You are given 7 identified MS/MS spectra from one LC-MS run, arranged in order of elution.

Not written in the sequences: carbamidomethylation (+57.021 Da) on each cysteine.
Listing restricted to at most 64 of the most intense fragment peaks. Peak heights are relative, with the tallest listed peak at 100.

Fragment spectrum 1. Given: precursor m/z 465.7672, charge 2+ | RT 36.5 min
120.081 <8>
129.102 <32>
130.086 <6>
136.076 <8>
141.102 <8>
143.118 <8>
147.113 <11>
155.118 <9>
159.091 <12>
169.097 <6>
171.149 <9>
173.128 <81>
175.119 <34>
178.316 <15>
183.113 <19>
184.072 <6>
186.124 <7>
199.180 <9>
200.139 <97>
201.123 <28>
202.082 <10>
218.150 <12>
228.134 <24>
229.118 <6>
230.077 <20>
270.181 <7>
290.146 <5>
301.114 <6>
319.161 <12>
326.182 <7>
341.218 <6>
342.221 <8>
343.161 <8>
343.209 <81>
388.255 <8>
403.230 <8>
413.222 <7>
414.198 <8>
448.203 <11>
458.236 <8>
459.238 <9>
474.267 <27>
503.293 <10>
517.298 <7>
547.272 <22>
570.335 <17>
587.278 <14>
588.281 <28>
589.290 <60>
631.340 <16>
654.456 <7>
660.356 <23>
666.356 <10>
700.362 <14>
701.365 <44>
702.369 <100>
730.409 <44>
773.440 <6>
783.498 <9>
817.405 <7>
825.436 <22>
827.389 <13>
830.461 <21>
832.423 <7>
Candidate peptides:
1. VGIIVEGDK selected as M+1: 90%
Explained intensity: 13%
Fragment matches: 147.113 y_1; 319.161 y_3; 448.203 y_4; 547.272 y_5; 660.356 y_6; 773.440 y_7; 830.461 y_8; 270.181 b_3; 130.086 y_1-NH3; 129.102 a_2

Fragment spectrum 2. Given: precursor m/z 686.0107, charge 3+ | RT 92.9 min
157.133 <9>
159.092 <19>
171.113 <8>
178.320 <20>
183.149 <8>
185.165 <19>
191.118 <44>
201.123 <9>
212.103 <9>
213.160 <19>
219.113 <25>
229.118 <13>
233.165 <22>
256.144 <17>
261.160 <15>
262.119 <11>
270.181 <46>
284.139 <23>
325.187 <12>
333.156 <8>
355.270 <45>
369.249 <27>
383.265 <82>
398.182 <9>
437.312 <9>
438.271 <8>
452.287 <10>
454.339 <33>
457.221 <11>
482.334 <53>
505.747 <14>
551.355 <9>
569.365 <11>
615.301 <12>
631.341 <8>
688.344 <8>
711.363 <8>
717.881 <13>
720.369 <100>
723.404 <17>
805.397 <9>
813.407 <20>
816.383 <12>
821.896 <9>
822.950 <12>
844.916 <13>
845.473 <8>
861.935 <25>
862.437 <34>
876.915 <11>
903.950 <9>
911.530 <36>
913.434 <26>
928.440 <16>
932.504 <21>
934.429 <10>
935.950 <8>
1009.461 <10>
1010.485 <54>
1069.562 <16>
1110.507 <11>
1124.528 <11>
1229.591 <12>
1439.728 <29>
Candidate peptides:
1. AFNPWPICHSTLNGEALK selected as M+1: 99%
Explained intensity: 31%
Fragment matches: 631.341 y_6; 845.473 y_8; 932.504 y_9; 1069.562 y_10; 1229.591 y_11; 615.301 y_11^2+; 1439.728 y_13; 720.369 y_13^2+; 813.407 y_14^2+; 861.935 y_15^2+; 219.113 b_2; 333.156 b_3; 711.363 y_13-H2O^2+; 191.118 a_2; 398.182 int(NPW); 159.092 imm(W); 862.437 y_15^2+ 13C

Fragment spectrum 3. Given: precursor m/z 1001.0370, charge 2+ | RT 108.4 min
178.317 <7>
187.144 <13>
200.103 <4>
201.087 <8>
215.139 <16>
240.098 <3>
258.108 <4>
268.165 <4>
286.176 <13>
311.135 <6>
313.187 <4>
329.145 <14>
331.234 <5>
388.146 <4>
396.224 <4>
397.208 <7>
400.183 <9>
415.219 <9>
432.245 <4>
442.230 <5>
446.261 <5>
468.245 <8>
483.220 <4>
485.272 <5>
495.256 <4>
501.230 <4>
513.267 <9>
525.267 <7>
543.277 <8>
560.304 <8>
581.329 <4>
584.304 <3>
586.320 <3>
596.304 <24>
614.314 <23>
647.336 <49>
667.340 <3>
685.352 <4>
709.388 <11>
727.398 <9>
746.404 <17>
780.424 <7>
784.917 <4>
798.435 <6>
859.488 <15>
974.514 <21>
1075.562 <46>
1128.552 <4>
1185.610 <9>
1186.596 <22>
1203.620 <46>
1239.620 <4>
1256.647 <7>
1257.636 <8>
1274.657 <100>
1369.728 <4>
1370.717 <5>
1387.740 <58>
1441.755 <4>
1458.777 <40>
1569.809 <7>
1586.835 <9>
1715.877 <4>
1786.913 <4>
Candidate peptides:
1. TLAEQALAQTDLVSNDAIK: 90%
Explained intensity: 91%
Fragment matches: 331.234 y_3; 446.261 y_4; 560.304 y_5; 647.336 y_6; 746.404 y_7; 859.488 y_8; 974.514 y_9; 1075.562 y_10; 1203.620 y_11; 1274.657 y_12; 1387.740 y_13; 1458.777 y_14; 1586.835 y_15; 1715.877 y_16; 1786.913 y_17; 215.139 b_2; 286.176 b_3; 415.219 b_4; 543.277 b_5; 614.314 b_6; 727.398 b_7; 798.435 b_8; 1441.755 b_14; 1185.610 y_11-H2O; 1186.596 y_11-NH3; 1256.647 y_12-H2O; 1257.636 y_12-NH3; 1369.728 y_13-H2O; 1370.717 y_13-NH3; 1569.809 y_15-NH3; 784.917 y_15-H2O^2+; 268.165 b_3-H2O; 397.208 b_4-H2O; 525.267 b_5-H2O; 596.304 b_6-H2O; 709.388 b_7-H2O; 780.424 b_8-H2O; 187.144 a_2; 586.320 a_6; 200.103 int(QA); 201.087 int(AE); 240.098 int(EQ-H2O); 258.108 int(EQ); 311.135 int(AEQ-H2O); 313.187 int(QAL); 329.145 int(AEQ); 388.146 int(SNDA); 400.183 int(AEQA); 442.230 int(LAEQ)

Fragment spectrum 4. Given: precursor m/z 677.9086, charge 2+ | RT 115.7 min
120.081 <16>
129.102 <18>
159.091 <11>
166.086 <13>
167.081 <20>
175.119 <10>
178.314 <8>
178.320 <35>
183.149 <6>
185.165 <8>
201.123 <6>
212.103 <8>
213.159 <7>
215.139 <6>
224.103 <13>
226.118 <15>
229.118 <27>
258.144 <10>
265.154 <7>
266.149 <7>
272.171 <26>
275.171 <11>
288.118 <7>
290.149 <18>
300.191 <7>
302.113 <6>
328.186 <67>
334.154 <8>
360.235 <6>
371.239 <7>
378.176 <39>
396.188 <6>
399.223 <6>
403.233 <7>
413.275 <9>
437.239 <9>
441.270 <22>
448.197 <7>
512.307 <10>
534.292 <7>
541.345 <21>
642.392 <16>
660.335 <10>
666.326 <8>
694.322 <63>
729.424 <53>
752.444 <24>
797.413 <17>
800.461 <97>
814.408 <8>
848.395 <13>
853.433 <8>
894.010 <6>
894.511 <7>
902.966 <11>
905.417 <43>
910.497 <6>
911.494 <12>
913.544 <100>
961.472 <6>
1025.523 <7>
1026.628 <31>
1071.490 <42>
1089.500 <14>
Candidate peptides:
1. IDVILASTGLVPR selected as M+1: 99%
Explained intensity: 44%
Fragment matches: 175.119 y_1; 272.171 y_2; 371.239 y_3; 541.345 y_5; 642.392 y_6; 729.424 y_7; 800.461 y_8; 913.544 y_9; 1026.628 y_10; 229.118 b_2; 328.186 b_3; 441.270 b_4; 201.123 a_2; 300.191 a_3; 413.275 a_4; 185.165 int(VI-CO); 213.159 int(VI)

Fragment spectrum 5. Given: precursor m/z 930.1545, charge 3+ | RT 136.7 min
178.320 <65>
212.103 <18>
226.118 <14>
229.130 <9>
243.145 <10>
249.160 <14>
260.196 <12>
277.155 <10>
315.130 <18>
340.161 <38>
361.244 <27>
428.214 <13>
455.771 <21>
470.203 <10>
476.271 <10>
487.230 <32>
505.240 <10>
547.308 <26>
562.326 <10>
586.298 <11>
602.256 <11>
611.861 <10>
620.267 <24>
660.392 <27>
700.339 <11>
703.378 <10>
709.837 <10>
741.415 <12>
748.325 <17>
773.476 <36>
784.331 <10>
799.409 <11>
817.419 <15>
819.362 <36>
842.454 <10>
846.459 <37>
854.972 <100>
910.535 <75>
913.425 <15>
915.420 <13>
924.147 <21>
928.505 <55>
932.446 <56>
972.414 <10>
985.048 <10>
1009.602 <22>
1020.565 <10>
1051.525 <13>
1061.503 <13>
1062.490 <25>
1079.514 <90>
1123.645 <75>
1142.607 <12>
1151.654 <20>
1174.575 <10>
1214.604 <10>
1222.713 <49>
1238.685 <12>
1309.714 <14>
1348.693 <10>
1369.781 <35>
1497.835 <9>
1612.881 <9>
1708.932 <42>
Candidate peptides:
1. FDNKDQALFPNQFVNVHLLADTLK selected as M+1: 99%
Explained intensity: 80%
Fragment matches: 260.196 y_2; 361.244 y_3; 476.271 y_4; 547.308 y_5; 660.392 y_6; 773.476 y_7; 910.535 y_8; 455.771 y_8^2+; 1009.602 y_9; 1123.645 y_10; 562.326 y_10^2+; 1222.713 y_11; 611.861 y_11^2+; 1369.781 y_12; 1497.835 y_13; 1708.932 y_15; 854.972 y_15^2+; 928.505 y_16^2+; 985.048 y_17^2+; 1020.565 y_18^2+; 842.454 y_22^3+; 505.240 b_4; 620.267 b_5; 748.325 b_6; 819.362 b_7; 932.446 b_8; 1079.514 b_9; 709.837 b_12^2+; 846.459 y_15-NH3^2+; 487.230 b_4-H2O; 602.256 b_5-H2O; 915.420 b_8-NH3; 1061.503 b_9-H2O; 1062.490 b_9-NH3; 1051.525 a_9; 924.147 p-NH3^3+; 212.103 int(PN); 243.145 int(NK); 315.130 int(DQA); 340.161 int(PNQ); 428.214 int(DQAL); 586.298 int(PNQFV); 700.339 int(PNQFVN)

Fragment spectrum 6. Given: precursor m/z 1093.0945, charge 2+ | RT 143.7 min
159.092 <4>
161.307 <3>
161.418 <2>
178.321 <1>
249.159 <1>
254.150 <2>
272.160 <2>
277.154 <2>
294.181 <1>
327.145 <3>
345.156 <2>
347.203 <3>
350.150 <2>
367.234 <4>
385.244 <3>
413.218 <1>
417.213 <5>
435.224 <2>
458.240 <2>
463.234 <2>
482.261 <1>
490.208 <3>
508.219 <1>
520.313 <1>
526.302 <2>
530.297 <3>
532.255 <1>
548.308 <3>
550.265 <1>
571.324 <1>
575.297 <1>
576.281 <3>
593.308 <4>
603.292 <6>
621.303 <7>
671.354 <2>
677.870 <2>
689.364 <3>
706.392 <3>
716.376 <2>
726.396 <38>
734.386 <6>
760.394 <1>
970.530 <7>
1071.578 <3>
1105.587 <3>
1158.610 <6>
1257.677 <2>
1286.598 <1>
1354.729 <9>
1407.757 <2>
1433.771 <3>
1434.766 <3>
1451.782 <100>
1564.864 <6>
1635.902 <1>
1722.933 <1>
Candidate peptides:
1. LYWSALPPVSTPLAQVDATR: 90%
Explained intensity: 85%
Fragment matches: 347.203 y_3; 689.364 y_6; 760.394 y_7; 970.530 y_9; 1071.578 y_10; 1158.610 y_11; 1257.677 y_12; 1354.729 y_13; 677.870 y_13^2+; 1451.782 y_14; 726.396 y_14^2+; 1564.864 y_15; 1635.902 y_16; 1722.933 y_17; 277.154 b_2; 463.234 b_3; 550.265 b_4; 621.303 b_5; 734.386 b_6; 1433.771 y_14-H2O; 1434.766 y_14-NH3; 532.255 b_4-H2O; 603.292 b_5-H2O; 716.376 b_6-H2O; 1407.757 b_13-H2O; 249.159 a_2; 593.308 a_5; 706.392 a_6; 254.150 int(SAL-H2O); 272.160 int(SAL); 294.181 int(PPV); 327.145 int(WSA-H2O); 345.156 int(WSA); 350.150 int(YW); 458.240 int(WSAL); 482.261 int(PPVST); 508.219 int(YWSA); 159.092 imm(W)

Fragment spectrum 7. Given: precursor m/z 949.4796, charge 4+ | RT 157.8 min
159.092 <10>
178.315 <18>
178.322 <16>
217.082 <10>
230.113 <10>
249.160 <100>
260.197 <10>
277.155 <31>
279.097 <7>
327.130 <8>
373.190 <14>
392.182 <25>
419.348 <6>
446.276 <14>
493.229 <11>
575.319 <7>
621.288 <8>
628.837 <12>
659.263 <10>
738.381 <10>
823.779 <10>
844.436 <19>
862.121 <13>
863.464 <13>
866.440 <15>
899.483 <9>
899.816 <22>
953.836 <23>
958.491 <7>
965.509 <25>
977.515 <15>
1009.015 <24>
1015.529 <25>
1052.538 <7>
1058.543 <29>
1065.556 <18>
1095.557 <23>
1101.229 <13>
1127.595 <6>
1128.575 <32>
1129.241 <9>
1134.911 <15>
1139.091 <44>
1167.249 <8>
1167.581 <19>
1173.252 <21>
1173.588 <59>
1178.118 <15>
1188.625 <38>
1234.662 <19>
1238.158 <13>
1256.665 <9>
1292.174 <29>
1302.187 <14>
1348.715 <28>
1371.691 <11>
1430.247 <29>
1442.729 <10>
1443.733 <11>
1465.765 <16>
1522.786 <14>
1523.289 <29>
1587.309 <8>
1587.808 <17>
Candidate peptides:
1. LYDTQENAYLDLTSGRLDGILADKYVQYEWLK selected as M+1: 95%
Explained intensity: 73%
Fragment matches: 260.197 y_2; 446.276 y_3; 575.319 y_4; 738.381 y_5; 866.440 y_6; 965.509 y_7; 1128.575 y_8; 1256.665 y_9; 628.837 y_9^2+; 1371.691 y_10; 1442.729 y_11; 863.464 y_14^2+; 977.515 y_16^2+; 1127.595 y_19^2+; 1178.118 y_20^2+; 1234.662 y_21^2+; 1292.174 y_22^2+; 1348.715 y_23^2+; 899.483 y_23^3+; 1430.247 y_24^2+; 953.836 y_24^3+; 1465.765 y_25^2+; 1522.786 y_26^2+; 1015.529 y_26^3+; 1587.309 y_27^2+; 1058.543 y_27^3+; 1101.229 y_28^3+; 1134.911 y_29^3+; 1173.252 y_30^3+; 277.155 b_2; 392.182 b_3; 493.229 b_4; 621.288 b_5; 1167.581 b_21-H2O^2+; 249.160 a_2; 217.082 int(DT); 230.113 int(TQ); 279.097 int(YD); 159.092 imm(W); 899.816 y_23^3+ 13C; 1173.588 y_30^3+ 13C; 1443.733 y_11 13C; 1523.289 y_26^2+ 13C; 1587.808 y_27^2+ 13C

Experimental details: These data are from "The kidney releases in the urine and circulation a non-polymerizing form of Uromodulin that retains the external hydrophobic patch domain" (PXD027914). Sample conditions: organism: Homo sapiens; method: Orbitrap Fusion Lumos, trypsin digest, EThcD. The proteins had been digested by trypsin. These are HCD spectra.